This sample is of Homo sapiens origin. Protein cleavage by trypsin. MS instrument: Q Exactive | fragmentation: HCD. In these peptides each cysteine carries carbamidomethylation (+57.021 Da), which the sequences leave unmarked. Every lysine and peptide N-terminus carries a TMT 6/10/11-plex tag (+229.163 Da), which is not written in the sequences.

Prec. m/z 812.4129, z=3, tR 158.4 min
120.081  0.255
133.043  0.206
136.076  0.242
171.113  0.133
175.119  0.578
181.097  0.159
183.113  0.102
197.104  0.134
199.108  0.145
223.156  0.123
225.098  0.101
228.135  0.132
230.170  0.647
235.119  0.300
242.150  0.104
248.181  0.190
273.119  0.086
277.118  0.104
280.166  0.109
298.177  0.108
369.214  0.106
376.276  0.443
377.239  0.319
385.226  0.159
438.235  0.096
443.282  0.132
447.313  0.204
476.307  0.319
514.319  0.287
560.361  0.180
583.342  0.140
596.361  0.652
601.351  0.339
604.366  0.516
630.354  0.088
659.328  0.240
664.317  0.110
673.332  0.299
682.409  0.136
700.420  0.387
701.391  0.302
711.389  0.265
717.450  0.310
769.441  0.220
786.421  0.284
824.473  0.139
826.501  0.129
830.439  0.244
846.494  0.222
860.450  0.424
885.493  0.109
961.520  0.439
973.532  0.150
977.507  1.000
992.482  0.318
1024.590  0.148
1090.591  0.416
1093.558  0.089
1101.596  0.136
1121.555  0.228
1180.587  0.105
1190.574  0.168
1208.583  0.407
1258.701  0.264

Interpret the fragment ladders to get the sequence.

Neutral precursor mass: 2434.217 Da, from m/z 812.4129 at charge 3+.

Starting from water plus a proton (19.018), the y series reads from the C-terminus:
y1 175.119: +156.101 = R
y? 701.391: +526.272 = a gap of unknown composition
y? 830.439: +129.048 = E
y? 977.507: +147.068 = F
y? 1090.591: +113.084 = L/I
How far from the last y ion to MH+? 1344.63 = a gap of unknown composition

b ions: N-terminus first, starting mass one proton (1.007):
b1 377.239: +376.232 = F with the terminal +229.16
b2 476.307: +99.068 = V
b3 604.366: +128.059 = Q
b4 717.450: +113.084 = L/I
b5 846.494: +129.044 = E
b6 961.520: +115.026 = D
b7 1121.555: +160.035 = C(+57.02)
b8 1208.583: +87.028 = S

Joining the ladders at b 1208.583 and y 1090.591: 137.06 = H

These singly charged ions give only part of the sequence: FVQLEDCSHLFE[526.272]R. L is written for L/I.

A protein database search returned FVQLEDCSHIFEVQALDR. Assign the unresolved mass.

526.272 Da is VQALD, whose residues add up to 526.275.
The peptide's calculated mass is 2434.215 Da.

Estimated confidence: confident, 99%
Assignments:
| m/z | ion |
|---|---|
| 120.081 | immonium F |
| 133.043 | immonium C(cam) |
| 175.119 | y1 |
| 197.104 | internal SH-CO |
| 225.098 | internal SH |
| 228.135 | internal VQ |
| 230.170 | cleaved tag |
| 242.150 | internal QL |
| 273.119 | y2-NH3 |
| 277.118 | internal FE |
| 377.239 | b1 |
| 476.307 | b2 |
| 604.366 | b3 |
| 664.317 | b9-H2O++ |
| 673.332 | b9++ |
| 700.420 | b4-NH3 |
| 701.391 | y6 |
| 717.450 | b4 |
| 830.439 | y7 |
| 846.494 | b5 |
| 961.520 | b6 |
| 977.507 | y8 |
| 1090.591 | y9 |
| 1093.558 | a7 |
| 1121.555 | b7 |
| 1180.587 | a8 |
| 1190.574 | b8-H2O |
| 1208.583 | b8 |